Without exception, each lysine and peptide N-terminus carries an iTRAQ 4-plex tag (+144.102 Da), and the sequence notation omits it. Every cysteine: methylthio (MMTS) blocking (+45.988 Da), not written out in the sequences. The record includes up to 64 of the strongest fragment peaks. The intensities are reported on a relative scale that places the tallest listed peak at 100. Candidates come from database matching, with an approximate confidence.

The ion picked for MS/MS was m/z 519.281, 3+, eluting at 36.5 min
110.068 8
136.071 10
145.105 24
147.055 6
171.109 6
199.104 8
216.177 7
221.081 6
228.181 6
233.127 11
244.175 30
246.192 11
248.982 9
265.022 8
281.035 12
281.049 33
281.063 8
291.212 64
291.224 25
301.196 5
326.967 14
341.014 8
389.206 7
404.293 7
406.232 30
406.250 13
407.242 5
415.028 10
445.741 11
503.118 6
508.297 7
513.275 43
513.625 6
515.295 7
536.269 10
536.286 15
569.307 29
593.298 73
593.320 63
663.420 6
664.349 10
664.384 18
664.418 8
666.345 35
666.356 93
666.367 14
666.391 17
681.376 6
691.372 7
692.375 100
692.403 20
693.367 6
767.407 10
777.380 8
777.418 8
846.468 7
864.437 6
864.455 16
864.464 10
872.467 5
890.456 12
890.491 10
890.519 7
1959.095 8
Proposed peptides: {"VYEGVPTPYDK": 0.99}
Elemental formula: C67[13C]6H110N14[15N]2O21
Share of listed intensity explained: 48%
Neutral mass: 1554.821 Da
Residues whose order the peaks leave open: none
Matched peaks:
692.375  b(5)
666.356  y(4)
593.298  b(4)
291.212  y(1)
513.275  p-H2O 3+
244.175  b(1)
569.307  y(3)
664.384  a(5)
864.455  y(6)
536.286  b(3)
406.250  y(2)
767.407  y(5)
890.491  b(7)
508.297  a(3)
407.242  b(2)
872.467  b(7)-H2O

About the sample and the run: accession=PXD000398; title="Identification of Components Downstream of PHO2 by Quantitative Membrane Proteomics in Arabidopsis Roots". The biological material was derived from Arabidopsis thaliana. Recorded for this sample: material: root; fraction: SCX fraction 48. Protease for the digest: trypsin. Spectra from TripleTOF 5600.